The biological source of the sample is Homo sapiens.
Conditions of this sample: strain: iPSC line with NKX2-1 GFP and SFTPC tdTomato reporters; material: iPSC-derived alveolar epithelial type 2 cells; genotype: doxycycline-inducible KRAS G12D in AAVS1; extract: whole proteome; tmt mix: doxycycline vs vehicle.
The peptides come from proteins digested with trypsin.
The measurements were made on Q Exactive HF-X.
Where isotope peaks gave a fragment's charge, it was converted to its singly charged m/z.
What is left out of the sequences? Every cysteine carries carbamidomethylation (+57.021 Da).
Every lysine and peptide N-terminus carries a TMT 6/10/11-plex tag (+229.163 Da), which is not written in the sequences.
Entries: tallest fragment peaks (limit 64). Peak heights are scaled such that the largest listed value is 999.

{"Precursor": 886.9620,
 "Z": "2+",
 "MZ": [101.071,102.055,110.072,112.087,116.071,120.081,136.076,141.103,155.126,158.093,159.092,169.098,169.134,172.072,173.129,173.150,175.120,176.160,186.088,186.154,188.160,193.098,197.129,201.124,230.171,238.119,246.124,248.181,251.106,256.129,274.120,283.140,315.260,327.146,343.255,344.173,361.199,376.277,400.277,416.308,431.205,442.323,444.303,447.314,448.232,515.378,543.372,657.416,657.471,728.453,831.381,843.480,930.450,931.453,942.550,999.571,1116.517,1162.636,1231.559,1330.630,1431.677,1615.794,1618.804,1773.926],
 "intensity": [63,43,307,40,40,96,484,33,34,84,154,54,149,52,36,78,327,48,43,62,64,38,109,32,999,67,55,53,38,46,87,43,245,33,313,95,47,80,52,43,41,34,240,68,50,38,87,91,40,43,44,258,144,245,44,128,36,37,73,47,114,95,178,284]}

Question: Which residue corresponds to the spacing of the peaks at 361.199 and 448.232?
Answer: Peak-to-peak difference 87.033; matches serine (S), residue mass 87.032.

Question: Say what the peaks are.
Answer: 175.120 y1 +R | 361.199 y2 +W | 448.232 y3 +S | 831.381 y6 +GYY | 930.450 y7 +V | 1116.517 y9 +AD | 343.255 b1 +L | 444.303 b2 +T | 543.372 b3 +V | 657.416 b4 +N | 728.453 b5 +A | 843.480 b6 +D | 942.550 b7 +V | 999.571 b8 +G | 1162.636 b9 +Y | 158.093 y1-NH3 | 344.173 y2-NH3 | 431.205 y3-NH3 | 315.260 a1 | 416.308 a2 | 515.378 a3 | 173.129 internal-TV-CO | 186.088 internal-NA | 201.124 internal-TV | 246.124 internal-SW-CO | 251.106 internal-YS | 274.120 internal-SW | 112.087 immonium R-NH3 | 136.076 immonium Y | 159.092 immonium W | 230.171 tag ion

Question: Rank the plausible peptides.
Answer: LTVNADVGYYSWR, confident, 99%

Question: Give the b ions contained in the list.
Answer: b1, b2, b3, b4, b5, b6, b7, b8 and b9.

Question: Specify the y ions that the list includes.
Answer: y1, y2, y3, y6, y7 and y9.